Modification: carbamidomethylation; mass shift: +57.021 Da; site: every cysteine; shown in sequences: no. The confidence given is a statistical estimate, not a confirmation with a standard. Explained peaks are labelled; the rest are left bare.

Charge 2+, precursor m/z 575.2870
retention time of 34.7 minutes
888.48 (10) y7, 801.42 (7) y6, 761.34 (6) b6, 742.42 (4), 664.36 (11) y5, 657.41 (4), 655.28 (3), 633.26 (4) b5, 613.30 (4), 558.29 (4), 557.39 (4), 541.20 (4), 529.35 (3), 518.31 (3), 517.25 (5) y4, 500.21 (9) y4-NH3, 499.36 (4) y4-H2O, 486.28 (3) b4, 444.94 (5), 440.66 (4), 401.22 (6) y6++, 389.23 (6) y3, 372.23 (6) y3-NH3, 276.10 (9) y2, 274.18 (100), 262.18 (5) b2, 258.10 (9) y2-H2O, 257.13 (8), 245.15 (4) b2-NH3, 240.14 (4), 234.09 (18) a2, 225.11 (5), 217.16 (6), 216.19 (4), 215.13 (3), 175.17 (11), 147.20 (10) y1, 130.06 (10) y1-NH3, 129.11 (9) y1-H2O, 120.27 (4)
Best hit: NFSHFQIEK
Confidence in the match: 99%
Modifications: none | Monoisotopic mass: 1148.5615 Da | Error: -1.7 ppm | Matched intensity: 45% | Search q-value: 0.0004 | Source protein: Aldo-keto reductase family 1 member B10 (AKR1B10, O60218) | Location: 161-169 | Observed mass: 1148.559 Da | Peptide ends: one end was not made by the enzyme

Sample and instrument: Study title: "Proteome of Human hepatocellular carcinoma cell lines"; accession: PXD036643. Sample species: Homo sapiens. Sample conditions: run type: fraction series; strain: HCCLM3; material: cultured cells; health: hepatocellular carcinoma; medium: DMEM with 10% fetal bovine serum; extract: whole-cell lysate tryptic peptides, high-pH reversed-phase fractionated; fraction: 4. Protease for the digest: trypsin. The mass spectrometer used was Q Exactive HF, with HCD as the fragmentation method. Fragments were measured at unit resolution, so match them within 0.5 m/z.